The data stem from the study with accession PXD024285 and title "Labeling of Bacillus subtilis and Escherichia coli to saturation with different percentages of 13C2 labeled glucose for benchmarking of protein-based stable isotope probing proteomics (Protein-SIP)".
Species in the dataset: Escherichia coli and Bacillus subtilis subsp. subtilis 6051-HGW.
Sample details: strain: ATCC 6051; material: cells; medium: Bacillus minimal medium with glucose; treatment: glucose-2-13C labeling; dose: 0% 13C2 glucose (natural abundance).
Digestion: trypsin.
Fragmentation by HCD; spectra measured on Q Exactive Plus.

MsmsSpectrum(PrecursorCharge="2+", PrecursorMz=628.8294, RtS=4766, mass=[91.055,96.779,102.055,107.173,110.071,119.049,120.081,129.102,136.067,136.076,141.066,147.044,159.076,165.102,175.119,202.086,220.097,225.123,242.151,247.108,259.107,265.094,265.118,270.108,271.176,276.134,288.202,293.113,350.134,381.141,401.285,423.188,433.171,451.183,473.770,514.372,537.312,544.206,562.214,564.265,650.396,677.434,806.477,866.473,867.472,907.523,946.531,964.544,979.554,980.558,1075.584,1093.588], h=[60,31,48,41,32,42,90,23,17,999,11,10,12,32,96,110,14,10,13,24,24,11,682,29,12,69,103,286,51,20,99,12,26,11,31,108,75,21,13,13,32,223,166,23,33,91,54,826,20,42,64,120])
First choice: YEGTEYLILR - confident, 99%
Calculated mass: 1255.6449 Da; Matched intensity: 81%; Bonds covered: 9 of 9; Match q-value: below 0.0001; Protein: Co-chaperonin GroES (groES, P28599); Protein positions: 76-85
Fragment ions: 102.055 = imm E; 136.076 = imm Y; 141.066 = GT-H2O internal; 159.076 = GT internal; 175.119 = y_1; 265.118 = a_2; 271.176 = y_2-NH3; 288.202 = y_2; 293.113 = b_2; 350.134 = b_3; 401.285 = y_3; 423.188 = a_4; 433.171 = b_4-H2O; 451.183 = b_4; 473.770 = y_8-H2O^2; 514.372 = y_4; 562.214 = b_5-H2O; 677.434 = y_5; 806.477 = y_6; 907.523 = y_7; 946.531 = y_8-H2O; 964.544 = y_8; 1075.584 = y_9-H2O; 1093.588 = y_9
Probable co-eluting peptide: FQLTDIPPAPR, charge 2, m/z 627.85; its peaks: 276.134 = b_2; 537.312 = y_5; 650.396 = y_6; 866.473 = y_8; 979.554 = y_9